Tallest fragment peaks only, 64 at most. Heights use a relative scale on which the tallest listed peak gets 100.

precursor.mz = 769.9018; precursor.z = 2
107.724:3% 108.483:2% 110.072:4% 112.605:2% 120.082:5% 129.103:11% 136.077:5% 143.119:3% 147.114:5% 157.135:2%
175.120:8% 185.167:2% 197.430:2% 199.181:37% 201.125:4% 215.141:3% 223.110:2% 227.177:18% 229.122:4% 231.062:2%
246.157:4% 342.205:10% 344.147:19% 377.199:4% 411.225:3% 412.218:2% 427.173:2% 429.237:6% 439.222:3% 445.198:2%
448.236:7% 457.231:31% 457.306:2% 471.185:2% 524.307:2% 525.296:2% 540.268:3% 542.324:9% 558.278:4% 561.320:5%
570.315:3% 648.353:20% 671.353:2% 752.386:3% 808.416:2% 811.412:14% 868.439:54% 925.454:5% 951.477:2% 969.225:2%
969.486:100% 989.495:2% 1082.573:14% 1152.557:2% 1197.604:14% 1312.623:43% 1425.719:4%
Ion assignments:
175.120  y1
246.157  y2
377.199  y3
448.236  y4
561.320  y5
648.353  y6
811.412  y7
868.439  y8
969.486  y9
1082.573  y10
1197.604  y11
1312.623  y12
1425.719  y13
227.177  b2
342.205  b3
457.231  b4
570.315  b5
951.477  y9-H2O
439.222  b4-H2O
199.181  a2
429.237  a4
542.324  a5
201.125  int SL
215.141  int IT
229.122  int LD
231.062  int DD
344.147  int LDD
445.198  int DDIT
136.077  immonium Y
Matches:
1) LLDDITGYSLAMAR (almost certain, 99%)
Modifications: none
Calculated monoisotopic mass: 1537.7810 Da
Precursor mass error: +5.2 ppm
Protein match: biotin carboxylase (C3Y92_14710, A0A4P6HSN2)
Protein positions: 276-289
Measured neutral mass: 1537.789 Da

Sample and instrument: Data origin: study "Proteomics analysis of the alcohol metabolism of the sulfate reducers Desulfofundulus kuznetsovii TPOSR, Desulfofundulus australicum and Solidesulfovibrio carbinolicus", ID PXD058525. The sample: material: cells; genotype: wild type; treatment: electron donor: methanol; dose: 20 mM; medium: sulfate basal medium with cobalt and vitamin B12; time: mid-exponential phase. The digest was prepared with trypsin. Spectra were acquired by HCD fragmentation; the instrument was Orbitrap Exploris 480.